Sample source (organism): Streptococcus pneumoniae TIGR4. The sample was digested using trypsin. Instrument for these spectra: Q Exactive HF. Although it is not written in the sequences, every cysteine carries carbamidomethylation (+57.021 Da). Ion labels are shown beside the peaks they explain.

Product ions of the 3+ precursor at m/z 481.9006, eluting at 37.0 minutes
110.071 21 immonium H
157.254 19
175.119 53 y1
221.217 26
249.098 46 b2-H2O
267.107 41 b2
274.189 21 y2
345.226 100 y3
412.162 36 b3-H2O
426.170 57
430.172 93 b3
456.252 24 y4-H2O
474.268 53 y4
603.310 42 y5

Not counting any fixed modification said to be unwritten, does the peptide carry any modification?
None to report.

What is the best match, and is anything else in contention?
EHYPLSNEEAVR (prob. 0.99)

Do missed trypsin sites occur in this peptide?
None.

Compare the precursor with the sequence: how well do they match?
Calculation gives m/z 481.9003, hence an error of +0.7 ppm.

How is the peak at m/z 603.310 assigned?
The ion y5 accounts for m/z 603.310: the last 5 residues (EEAVR), charge 1+.